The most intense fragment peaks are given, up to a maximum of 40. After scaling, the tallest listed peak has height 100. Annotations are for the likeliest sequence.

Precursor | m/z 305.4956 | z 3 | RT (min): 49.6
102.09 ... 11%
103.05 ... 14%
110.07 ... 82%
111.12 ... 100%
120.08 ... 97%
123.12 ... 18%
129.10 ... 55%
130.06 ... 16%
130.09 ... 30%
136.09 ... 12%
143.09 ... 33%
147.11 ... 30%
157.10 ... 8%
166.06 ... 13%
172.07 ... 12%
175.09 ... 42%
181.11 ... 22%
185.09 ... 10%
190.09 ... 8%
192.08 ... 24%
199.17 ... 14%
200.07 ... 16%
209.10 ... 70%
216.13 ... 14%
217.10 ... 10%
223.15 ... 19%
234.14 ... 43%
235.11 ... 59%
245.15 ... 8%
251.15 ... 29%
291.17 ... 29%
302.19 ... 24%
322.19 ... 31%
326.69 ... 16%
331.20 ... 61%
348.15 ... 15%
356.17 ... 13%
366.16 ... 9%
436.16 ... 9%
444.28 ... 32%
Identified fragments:
147.11 y1 +K
234.14 y2 +S
331.20 y3 +P
444.28 y4 +L
291.17 y5 2+ +H
326.69 y6 2+ +A
129.10 y1-H2O
130.09 y1-NH3
216.13 y2-H2O
157.10 y3-H2O 2+
235.11 a2
181.11 int. AH-CO
185.09 int. PS
209.10 int. AH
223.15 int. HL-CO
251.15 int. HL
322.19 int. AHL
356.17 int. FAH
110.07 immonium H
120.08 immonium F
ID: DFAHLPSK - near certain
Modified residues: none
Chemical formula: C42H63N11O12
Precursor error: -0.9 ppm
Backbone bonds with an ion: 6 of 7
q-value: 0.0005
Protein match: 1-acyl-sn-glycerol-3-phosphate acyltransferase (plsC, O07584)
Cleavage: one end was not made by the enzyme
Order not shown by the fragments: D1-F2

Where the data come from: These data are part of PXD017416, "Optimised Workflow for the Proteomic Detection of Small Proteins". The sample was taken from Bacillus subtilis subsp. subtilis str. 168. Experimental condition: strain: 168 trp+; material: cells (intracellular proteins); extract: Lys-C digest; method: Q Exactive, HCD. The fragments were produced by HCD.